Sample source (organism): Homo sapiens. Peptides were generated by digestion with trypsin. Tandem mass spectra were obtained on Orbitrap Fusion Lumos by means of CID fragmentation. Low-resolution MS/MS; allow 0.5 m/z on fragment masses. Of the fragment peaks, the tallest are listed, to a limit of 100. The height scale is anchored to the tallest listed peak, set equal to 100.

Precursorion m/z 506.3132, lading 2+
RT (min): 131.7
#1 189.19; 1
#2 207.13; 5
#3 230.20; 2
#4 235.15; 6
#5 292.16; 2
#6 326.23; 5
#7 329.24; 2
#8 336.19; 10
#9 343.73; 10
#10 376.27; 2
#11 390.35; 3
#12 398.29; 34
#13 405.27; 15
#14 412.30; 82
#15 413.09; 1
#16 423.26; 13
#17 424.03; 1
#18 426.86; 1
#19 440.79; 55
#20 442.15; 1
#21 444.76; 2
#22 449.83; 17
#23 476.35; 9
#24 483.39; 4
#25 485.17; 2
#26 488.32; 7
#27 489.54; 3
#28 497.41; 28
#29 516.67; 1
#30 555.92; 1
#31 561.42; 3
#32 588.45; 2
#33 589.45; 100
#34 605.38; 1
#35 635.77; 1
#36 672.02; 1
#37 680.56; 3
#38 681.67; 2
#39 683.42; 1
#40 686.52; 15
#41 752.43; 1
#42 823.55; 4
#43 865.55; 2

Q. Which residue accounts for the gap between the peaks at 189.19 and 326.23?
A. Here the gap is 137.04, a match for histidine (H) with its residue mass of 137.06.

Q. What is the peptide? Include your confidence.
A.
1) [TMT6plex]-VFIPHGL (confidence 99%)

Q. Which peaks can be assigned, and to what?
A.
m/z 189.19: y2
m/z 326.23: y3
m/z 405.27: y4-18
m/z 412.30: b5^2
m/z 423.26: y4
m/z 440.79: b6^2
m/z 476.35: b2
m/z 497.41: precursor-18^2
m/z 561.42: a3
m/z 589.45: b3
m/z 686.52: b4
m/z 823.55: b5